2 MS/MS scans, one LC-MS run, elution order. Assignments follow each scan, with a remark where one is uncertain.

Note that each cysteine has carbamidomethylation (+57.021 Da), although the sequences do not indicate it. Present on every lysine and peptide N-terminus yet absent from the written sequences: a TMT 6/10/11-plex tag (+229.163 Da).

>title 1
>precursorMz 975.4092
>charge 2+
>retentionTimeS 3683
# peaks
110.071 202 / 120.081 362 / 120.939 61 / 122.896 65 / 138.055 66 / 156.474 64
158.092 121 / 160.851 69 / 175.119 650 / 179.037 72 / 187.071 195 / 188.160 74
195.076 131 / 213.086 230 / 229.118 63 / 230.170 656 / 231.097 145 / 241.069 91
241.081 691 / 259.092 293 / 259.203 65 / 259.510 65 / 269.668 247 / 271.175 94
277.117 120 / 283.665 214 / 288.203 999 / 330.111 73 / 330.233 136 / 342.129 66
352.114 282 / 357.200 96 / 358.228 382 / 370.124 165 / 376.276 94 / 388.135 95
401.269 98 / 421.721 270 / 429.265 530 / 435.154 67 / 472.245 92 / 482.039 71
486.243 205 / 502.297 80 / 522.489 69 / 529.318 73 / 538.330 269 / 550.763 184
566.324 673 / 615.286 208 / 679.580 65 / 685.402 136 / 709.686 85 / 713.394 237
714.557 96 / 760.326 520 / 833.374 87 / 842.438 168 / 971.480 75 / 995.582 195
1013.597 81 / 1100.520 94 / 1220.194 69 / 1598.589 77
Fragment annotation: {"358.228": "b1", "429.265": "b2", "566.324": "b3", "713.394": "b4", "842.438": "b5", "971.480": "b6", "1100.520": "b7", "550.763": "b7(2+)", "615.286": "b8(2+)", "187.071": "y2-18", "330.233": "a1", "401.269": "a2", "538.330": "a3", "685.402": "a4", "370.124": "int EEE-18", "388.135": "int EEE", "110.071": "Imm-H", "120.081": "Imm-F", "230.170": "tag ion"}
ID: QAHFEEEEEEEEEG
Match confidence: 85%
PTMs: only the fixed ones
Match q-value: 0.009
Organism: Homo sapiens
Residues the ladder does not order: E9-G14

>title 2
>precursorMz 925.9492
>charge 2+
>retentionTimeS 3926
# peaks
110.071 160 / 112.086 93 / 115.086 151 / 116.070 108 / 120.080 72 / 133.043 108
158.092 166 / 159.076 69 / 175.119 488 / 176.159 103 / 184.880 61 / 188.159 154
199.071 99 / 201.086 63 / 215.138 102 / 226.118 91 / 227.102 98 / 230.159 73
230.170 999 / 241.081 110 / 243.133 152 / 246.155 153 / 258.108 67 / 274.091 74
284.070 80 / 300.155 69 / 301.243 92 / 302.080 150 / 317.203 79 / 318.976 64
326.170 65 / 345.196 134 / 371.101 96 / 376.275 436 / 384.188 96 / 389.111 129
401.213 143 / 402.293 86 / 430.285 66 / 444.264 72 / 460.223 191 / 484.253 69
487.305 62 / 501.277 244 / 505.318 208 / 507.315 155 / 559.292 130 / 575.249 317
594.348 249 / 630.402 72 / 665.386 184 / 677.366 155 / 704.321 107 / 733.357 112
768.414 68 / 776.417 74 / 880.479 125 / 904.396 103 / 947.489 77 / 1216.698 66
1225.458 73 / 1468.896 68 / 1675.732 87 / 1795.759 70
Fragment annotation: {"175.119": "y1", "401.213": "y3", "704.321": "y6", "904.396": "y8", "317.203": "b1", "430.285": "b2", "630.402": "b4", "947.489": "b7", "158.092": "y1-17", "384.188": "y3-17", "402.293": "a2", "112.086": "Imm-R-17", "230.170": "tag ion"}
ID: SLTVSDDAESSEPER
Match confidence: 70%

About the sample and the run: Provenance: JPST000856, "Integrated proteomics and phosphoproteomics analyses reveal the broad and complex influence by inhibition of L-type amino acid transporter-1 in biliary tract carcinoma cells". The sample under study is from Homo sapiens. Recorded for this sample: strain: KKU-100; material: biliary tract cancer cells; extract: whole proteome. Cleavage enzyme: trypsin. Note that the instrument was Q Exactive.